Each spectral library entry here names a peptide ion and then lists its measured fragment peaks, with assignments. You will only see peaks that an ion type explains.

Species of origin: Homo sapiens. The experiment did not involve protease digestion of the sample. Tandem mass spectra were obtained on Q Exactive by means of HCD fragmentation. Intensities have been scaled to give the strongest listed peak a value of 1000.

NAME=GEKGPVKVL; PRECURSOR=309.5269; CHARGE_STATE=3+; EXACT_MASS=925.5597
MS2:
	70.07 (I=556) <imm. P>
	72.08 (I=437) <imm. V>
	84.04 (I=83) <imm. E-H2O>
	84.08 (I=288) <imm. K-NH3>
	86.10 (I=1000) <imm. L/I>
	102.06 (I=103) <imm. E>
	132.10 (I=182) <y1>
	159.08 (I=100) <a2>
	187.07 (I=50) <b2>
	231.17 (I=45) <y2>
	315.16 (I=62) <b3>
	354.18 (I=74) <b4-H2O>
	359.26 (I=132) <y3>
	370.76 (I=50) <y7^2>
	372.19 (I=189) <b4>
	458.33 (I=53) <y4>
Assignment confidence: 99%

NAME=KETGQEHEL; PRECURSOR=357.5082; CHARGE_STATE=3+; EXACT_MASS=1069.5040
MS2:
	84.05 (I=454) <imm. E-H2O>
	84.08 (I=1000) <imm. K-NH3>
	86.10 (I=389) <imm. L/I>
	101.07 (I=54) <imm. Q>
	101.11 (I=49) <a1>
	102.06 (I=126) <imm. E>
	110.07 (I=88) <imm. H>
	132.10 (I=73) <y1>
	171.09 (I=50) <b3-H2O^2>
	240.13 (I=208) <b2-H2O>
	241.12 (I=71) <b2-NH3>
	243.13 (I=39) <y2-H2O>
	258.14 (I=81) <b2>
	341.18 (I=70) <b3-H2O>
	359.19 (I=106) <b3>
	398.20 (I=71) <y3>
	416.21 (I=57) <b4>
	509.24 (I=61) <y4-H2O>
	527.25 (I=84) <y4>
	638.28 (I=91) <y5-NH3>
Assignment confidence: 99%

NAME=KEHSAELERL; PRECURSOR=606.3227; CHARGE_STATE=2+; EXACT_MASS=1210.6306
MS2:
	84.05 (I=104) <imm. E-H2O>
	84.08 (I=970) <imm. K-NH3>
	86.10 (I=738) <imm. L/I>
	102.06 (I=194) <imm. E>
	110.07 (I=570) <imm. H>
	132.10 (I=167) <y1>
	240.13 (I=411) <b2-H2O>
	258.15 (I=194) <b2>
	395.21 (I=181) <b3>
	468.75 (I=334) <y8-H2O^2>
	477.76 (I=1000) <y8^2>
	533.27 (I=102) <y9-H2O^2>
	540.78 (I=232) <b9^2>
	597.32 (I=803) <p-H2O^2>
	730.42 (I=317) <y6>
	817.44 (I=688) <y7>
	954.51 (I=441) <y8>
	1083.55 (I=315) <y9>
Assignment confidence: 99%

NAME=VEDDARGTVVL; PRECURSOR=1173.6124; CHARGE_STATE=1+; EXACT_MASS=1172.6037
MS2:
	644.40 (I=16) <y6>
	669.29 (I=22) <b6-NH3>
	686.31 (I=117) <b6>
	715.45 (I=1000) <y7>
	743.33 (I=10) <b7>
	812.46 (I=22) <y8-H2O>
	827.35 (I=30) <b8-NH3>
	830.47 (I=353) <y8>
	926.42 (I=38) <b9-NH3>
	943.44 (I=33) <b9>
	945.50 (I=179) <y9>
	1025.49 (I=23) <b10-NH3>
	1042.52 (I=115) <b10>
	1155.61 (I=118) <p-H2O>
	1156.59 (I=54) <p-NH3>
Assignment confidence: 99%